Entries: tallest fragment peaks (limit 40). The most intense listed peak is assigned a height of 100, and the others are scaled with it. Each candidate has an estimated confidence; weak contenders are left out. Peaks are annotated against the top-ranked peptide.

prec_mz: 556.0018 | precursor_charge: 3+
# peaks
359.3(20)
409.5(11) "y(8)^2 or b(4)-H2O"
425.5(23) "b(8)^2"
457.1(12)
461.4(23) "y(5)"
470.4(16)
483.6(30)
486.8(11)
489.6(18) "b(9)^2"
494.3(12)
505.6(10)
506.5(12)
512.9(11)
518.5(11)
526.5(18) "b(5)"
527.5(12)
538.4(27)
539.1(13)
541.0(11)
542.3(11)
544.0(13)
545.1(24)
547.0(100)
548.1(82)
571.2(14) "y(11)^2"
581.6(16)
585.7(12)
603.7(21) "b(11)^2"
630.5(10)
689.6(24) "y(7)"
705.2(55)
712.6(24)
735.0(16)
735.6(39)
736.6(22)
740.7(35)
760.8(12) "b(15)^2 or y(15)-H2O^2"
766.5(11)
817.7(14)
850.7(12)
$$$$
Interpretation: KGQLVPLLQEVGSVAK (confidence 90%)
Formula: C75H132N20O22
Precursor error: +0.6 ppm
Matched intensity: 19%
Bond coverage: 4 of 15
Species: Selaginella moellendorffii

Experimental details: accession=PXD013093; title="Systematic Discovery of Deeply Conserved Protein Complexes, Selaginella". Sample species: Selaginella moellendorffii. Experimental condition: run type: fraction series; material: green tissue; extract: native protein extract, size exclusion chromatography; fraction: SEC fraction 26. Enzymatic digestion was performed using trypsin. The instrument was Orbitrap Fusion Lumos. Expect fragment mass errors of up to 0.5 m/z.